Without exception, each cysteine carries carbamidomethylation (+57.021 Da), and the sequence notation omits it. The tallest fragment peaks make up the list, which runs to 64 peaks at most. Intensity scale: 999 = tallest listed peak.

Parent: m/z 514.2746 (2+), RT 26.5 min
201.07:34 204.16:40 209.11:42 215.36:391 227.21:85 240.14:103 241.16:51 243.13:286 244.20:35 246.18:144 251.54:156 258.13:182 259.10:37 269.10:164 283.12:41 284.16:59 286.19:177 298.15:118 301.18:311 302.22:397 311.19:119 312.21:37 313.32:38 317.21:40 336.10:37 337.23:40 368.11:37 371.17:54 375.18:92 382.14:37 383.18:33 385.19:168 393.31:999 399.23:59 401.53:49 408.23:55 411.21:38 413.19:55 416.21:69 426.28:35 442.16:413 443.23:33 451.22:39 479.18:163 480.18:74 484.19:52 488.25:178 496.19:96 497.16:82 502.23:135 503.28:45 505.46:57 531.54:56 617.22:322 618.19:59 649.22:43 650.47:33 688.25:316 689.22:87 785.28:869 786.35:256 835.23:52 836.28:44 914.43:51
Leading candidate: IEPAEIEAR
P(correct): 0.99
Elemental formula: C44H74N12O16 | Monoisotopic mass: 1026.5346 Da | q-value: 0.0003 | From protein: Plipastatin synthase subunit E (ppsE, O31827) | Residues: 878-886 | Precursor neutral mass: 1026.535 Da | Order not shown by the fragments: A8-R9
Peak annotations: a2 (215.36), b2 (243.13), y2 (246.18), y3 (375.18), y7++ (393.31), b4 (411.21), y4 (488.25), y5 (617.22), y5 iso1 (618.19), y6 (688.25), y6 iso1 (689.22), y7 (785.28), y7 iso1 (786.35), y8 (914.43)

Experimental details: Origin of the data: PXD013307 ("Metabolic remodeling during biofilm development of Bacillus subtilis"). Species: Bacillus subtilis subsp. subtilis NCIB 3610 = ATCC 6051 = DSM 10. Experimental condition: strain: NCIB 3610; material: pellicle biofilm cells; time: 28 h. Enzyme: trypsin. Note that fragmentation was by HCD. Expect fragment mass errors of up to 0.5 m/z.